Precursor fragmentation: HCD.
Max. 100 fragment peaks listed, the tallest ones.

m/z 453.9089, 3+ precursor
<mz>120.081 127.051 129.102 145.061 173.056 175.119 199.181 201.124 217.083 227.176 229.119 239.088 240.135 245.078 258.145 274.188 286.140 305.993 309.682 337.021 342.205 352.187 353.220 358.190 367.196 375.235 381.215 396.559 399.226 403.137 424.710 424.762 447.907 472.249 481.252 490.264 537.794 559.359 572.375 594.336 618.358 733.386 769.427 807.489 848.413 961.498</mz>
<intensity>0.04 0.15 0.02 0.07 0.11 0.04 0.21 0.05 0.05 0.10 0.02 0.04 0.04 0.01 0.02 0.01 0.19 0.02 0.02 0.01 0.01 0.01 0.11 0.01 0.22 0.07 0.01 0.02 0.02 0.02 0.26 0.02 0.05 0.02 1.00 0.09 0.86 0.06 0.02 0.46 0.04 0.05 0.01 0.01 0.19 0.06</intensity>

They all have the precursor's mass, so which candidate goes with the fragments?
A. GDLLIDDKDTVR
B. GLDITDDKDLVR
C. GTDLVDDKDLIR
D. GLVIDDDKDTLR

Choice A, GDLLIDDKDTVR. Matched b and y ions by option: 17 for A, 7 for B, 1 for C and 1 for D.

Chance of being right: 0.99
Peak annotations: y1 (175.119), y2 (274.188), y3 (375.235), y4 (490.264), y5 (618.358), y5++ (309.682), y6 (733.386), y6++ (367.196), y7 (848.413), y7++ (424.710), y8 (961.498), y8++ (481.252), y9++ (537.794), y10++ (594.336), y10+++ (396.559), b2 (173.056), b3 (286.140), b4 (399.226), y4-H2O (472.249), y6-H2O++ (358.190), b4-H2O (381.215), a2 (145.061), a3 (258.145), precursor-H2O+++ (447.907), int LL-CO (199.181), int TV (201.124), int DT (217.083), int LL (227.176), int DL (229.119), int DLL (342.205)